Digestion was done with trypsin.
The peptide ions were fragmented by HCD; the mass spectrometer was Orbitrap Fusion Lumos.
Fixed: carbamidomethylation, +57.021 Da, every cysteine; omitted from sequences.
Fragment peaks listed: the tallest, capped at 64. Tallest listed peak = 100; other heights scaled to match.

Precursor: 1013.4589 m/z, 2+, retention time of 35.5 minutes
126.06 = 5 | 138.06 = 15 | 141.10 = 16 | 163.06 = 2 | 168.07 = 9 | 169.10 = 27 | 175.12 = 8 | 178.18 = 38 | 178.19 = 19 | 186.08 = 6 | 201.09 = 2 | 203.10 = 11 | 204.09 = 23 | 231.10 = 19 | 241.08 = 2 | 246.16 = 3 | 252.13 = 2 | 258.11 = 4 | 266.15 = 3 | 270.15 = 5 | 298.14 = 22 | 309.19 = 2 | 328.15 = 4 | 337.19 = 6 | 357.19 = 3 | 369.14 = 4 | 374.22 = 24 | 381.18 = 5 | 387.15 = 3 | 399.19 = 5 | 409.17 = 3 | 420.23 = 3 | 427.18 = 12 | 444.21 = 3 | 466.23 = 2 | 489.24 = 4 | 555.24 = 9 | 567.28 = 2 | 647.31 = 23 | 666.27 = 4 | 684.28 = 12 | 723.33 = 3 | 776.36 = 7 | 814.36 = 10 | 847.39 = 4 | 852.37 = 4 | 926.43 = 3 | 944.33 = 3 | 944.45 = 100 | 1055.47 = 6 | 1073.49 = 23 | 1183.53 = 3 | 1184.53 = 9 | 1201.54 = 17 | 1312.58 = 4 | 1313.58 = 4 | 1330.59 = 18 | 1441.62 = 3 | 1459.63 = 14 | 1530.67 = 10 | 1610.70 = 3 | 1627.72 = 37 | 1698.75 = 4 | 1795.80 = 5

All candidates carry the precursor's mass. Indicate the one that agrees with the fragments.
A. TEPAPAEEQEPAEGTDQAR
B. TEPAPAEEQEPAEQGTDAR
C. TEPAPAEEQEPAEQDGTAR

Pick A, TEPAPAEEQEPAEGTDQAR.

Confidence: 99%
Fragment matches: {"141.10": "internal PA-CO", "169.10": "internal PA", "175.12": "y1", "201.09": "internal AE", "203.10": "a2", "231.10": "b2", "246.16": "y2", "258.11": "internal EQ", "266.15": "internal PAP", "298.14": "internal EPA", "328.15": "b3", "337.19": "internal PAPA", "357.19": "y3-NH3", "369.14": "internal EEQ-H2O", "374.22": "y3", "381.18": "b4-H2O", "387.15": "internal EEQ", "399.19": "b4", "427.18": "internal PAEE", "466.23": "internal PAPAE", "489.24": "y4", "555.24": "internal PAEEQ", "567.28": "b6", "647.31": "y6", "684.28": "internal PAEEQE", "776.36": "y7", "814.36": "y15 2+", "847.39": "y8", "926.43": "y9-H2O", "944.45": "y9", "1055.47": "y10-H2O", "1073.49": "y10", "1183.53": "y11-H2O", "1184.53": "y11-NH3", "1201.54": "y11", "1312.58": "y12-H2O", "1313.58": "y12-H2O isotope", "1330.59": "y12", "1441.62": "y13-H2O", "1459.63": "y13", "1530.67": "y14", "1610.70": "y15-NH3", "1627.72": "y15", "1698.75": "y16", "1795.80": "y17"}